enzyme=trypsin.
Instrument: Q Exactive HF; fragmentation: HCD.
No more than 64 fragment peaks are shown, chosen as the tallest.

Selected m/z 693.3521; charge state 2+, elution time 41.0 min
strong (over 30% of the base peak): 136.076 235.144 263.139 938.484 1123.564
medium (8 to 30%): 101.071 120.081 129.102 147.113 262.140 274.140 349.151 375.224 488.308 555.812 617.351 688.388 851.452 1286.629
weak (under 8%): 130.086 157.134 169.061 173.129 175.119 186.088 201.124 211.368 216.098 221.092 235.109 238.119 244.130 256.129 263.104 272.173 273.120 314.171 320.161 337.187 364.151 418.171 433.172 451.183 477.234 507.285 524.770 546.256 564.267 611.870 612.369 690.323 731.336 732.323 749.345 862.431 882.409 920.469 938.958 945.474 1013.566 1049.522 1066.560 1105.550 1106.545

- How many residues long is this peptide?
  A total of 12 residues.

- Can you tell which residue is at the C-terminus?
  K, lysine.

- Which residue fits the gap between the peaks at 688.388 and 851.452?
  Here the gap is 163.064, a match for tyrosine (Y) with its residue mass of 163.063.

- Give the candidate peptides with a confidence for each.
    VYGQSYAELIDK (confident)

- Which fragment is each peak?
  y1 at 147.11 | y2 at 262.14 | y3 at 375.22 | y4 at 488.31 | y5 at 617.35 | y6 at 688.39 | y7 at 851.45 | y8 at 938.48 | y10 at 1123.56 | y11 at 1286.63 | b2 at 263.14 | b3 at 320.16 | y1-H2O at 129.10 | y1-NH3 at 130.09 | y2-H2O at 244.13 | y8-H2O at 920.47 | y9-NH3 at 1049.52 | y9-H2O^2 at 524.77 | y10-H2O at 1105.55 | b10-H2O at 1106.55 | a2 at 235.14 | internal GQ at 186.09 | internal QS at 216.10 | internal YG at 221.09 | internal YA at 235.11 | internal GQS at 273.12 | internal AEL at 314.17 | internal YGQ at 349.15 | internal YAE at 364.15 | internal SYAE at 451.18 | internal YAEL at 477.23 | immonium Q at 101.07 | immonium Y at 136.08

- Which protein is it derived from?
  D-alanyl-D-alanine carboxypeptidase (slr1924, P74474), residues 201 to 212.